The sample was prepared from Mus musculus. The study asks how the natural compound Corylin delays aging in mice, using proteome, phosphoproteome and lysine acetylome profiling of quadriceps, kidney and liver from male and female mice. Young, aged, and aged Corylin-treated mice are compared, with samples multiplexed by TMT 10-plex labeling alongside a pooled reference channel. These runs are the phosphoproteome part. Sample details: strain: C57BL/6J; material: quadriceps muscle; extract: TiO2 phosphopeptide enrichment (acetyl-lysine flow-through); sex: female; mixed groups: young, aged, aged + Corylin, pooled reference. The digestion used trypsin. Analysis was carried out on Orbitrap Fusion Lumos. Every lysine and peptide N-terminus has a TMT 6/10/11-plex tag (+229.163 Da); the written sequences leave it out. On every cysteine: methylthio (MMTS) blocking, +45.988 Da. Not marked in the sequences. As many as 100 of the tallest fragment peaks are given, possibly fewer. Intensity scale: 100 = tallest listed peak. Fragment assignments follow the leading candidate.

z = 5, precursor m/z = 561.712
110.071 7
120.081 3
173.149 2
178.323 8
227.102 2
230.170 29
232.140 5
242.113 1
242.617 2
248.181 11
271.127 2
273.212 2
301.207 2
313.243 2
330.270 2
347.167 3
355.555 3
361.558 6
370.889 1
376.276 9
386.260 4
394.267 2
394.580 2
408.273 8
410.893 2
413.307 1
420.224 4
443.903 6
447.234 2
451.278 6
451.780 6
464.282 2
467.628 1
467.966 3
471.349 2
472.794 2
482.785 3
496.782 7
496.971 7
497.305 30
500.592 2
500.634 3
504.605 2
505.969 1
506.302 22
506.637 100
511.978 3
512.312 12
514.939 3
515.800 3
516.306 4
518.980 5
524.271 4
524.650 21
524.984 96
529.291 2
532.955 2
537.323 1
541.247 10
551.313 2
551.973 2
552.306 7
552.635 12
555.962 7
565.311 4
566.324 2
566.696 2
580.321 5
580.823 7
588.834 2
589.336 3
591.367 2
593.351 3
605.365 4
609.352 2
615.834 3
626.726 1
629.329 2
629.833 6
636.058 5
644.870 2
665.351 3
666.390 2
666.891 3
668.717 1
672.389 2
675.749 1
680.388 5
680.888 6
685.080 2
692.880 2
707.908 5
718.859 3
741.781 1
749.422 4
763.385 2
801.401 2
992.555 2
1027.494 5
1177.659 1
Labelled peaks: 232.140 y2 +GR; 347.167 y3 +D; 242.617 y4^2 +H; 541.247 y5 +G; 271.127 y5^2; 801.401 y7 +FI; 1027.494 y9 +PE; 692.880 y10^2 +K; 749.422 y11^2 +L; 408.273 b3^2 +KLD; 472.794 b4^2 +E; 593.351 b9^3; 668.717 b11^3 +PE; 464.282 b4-NH3^2; 605.365 b7-H3PO4^2; 110.071 imm H; 120.081 imm F; 230.170 cleaved tag
Best candidate: KLDES[Phospho]PVLKPEFIGHDGR - 90%
PTMs: phosphorylation on S5
Molecular formula: C115[13C]12H206N28[15N]3O37P
Calculated monoisotopic mass: 2803.5242 Da
Intensity explained: 15%
Cleavages seen: 10 of 17
Protein match: Histone-lysine N-methyltransferase SETD2 (Setd2, E9Q5F9)
Location: 629-646
Measured neutral mass: 2803.524 Da
Residues whose order the peaks leave open: K1-D3, S5-V7, P10-E11, F12-I13, G17-R18